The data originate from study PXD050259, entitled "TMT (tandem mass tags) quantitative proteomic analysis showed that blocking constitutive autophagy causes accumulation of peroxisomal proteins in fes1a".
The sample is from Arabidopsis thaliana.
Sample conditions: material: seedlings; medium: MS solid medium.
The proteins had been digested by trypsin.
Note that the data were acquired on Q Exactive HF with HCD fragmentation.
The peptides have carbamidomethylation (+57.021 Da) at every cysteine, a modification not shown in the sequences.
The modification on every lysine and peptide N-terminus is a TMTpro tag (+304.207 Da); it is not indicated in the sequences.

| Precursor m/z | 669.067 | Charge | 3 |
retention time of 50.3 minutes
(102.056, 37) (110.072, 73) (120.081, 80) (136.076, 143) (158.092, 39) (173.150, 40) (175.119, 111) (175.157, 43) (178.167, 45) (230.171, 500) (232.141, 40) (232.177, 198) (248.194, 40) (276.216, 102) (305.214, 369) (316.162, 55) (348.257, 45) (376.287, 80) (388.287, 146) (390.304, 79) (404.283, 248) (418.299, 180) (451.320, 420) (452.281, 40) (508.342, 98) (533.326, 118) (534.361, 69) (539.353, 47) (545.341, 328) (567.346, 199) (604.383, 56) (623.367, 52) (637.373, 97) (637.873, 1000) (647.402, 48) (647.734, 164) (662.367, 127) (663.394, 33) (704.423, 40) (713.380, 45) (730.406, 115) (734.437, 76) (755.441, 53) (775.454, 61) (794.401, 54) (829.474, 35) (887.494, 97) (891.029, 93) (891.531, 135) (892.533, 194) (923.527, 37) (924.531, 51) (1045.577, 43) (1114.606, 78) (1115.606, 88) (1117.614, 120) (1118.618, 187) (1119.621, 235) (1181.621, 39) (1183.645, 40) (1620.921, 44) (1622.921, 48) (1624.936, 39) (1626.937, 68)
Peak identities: 451.320 y1 +K, 418.299 b1 +I, 533.326 b2 +D, 662.367 b3 +E, 775.454 b4 +I, 604.383 b5²⁺ +K, 704.423 b7²⁺ +AE, 534.361 y2-CH4SO, 734.437 y4-CH4SO, 390.304 a1, 647.734 parent-CH4SO³⁺, 663.394 parent-NH3³⁺, 102.056 immonium E, 305.214 intact tag
Ranking:
#1 IDEIKAEM(ox)K	probable
Mods: oxidation on M8
Chemical formula: C70[13C]21H156N14[15N]6O26S
Monoisotopic mass: 2004.1747 Da
Bonds covered: 7 of 8
Protein: 23.6 kDa heat shock protein, mitochondrial (HSP23.6, Q96331)
Position in protein: 177-185
Observed mass: 2004.179 Da
Residues whose order the peaks leave open: A6-E7